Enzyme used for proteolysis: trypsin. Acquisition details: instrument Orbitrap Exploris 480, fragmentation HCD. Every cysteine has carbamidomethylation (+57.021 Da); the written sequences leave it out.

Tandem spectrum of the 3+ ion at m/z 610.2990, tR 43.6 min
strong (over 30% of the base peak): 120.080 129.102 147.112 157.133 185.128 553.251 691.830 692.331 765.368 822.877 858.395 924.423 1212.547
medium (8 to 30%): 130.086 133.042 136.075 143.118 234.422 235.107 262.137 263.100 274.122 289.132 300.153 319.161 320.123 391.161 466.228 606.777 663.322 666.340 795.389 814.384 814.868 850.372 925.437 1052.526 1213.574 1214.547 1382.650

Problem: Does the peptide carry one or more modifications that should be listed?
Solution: Negative.

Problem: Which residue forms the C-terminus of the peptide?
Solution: Lysine, written K.

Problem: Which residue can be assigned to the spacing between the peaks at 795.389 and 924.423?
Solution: Subtraction gives 129.034, which matches the residue mass of glutamate (E) (129.043).

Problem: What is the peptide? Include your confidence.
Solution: IADFGLCKEEISFGDK
Confidence in the match: 0.99

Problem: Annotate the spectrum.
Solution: 120.080 F immonium, 129.102 y1-H2O, 130.086 y1-NH3, 133.042 C(cam) immonium, 147.112 y1, 157.133 a2, 185.128 b2, 235.107 internal SF, 262.137 y2, 263.100 internal DF, 274.122 internal LC, 289.132 internal CK, 300.153 b3, 319.161 y3, 320.123 internal DFG, 391.161 internal ADFG, 466.228 y4, 553.251 y5, 606.777 y10^2, 663.322 y11^2, 666.340 y6, 691.830 y12^2, 692.331 y12^2 M+1, 765.368 y13^2, 795.389 y7, 822.877 y14^2, 858.395 y15^2, 924.423 y8, 1052.526 y9, 1212.547 y10, 1382.650 y12

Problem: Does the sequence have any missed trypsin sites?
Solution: Yes, 1: after K8.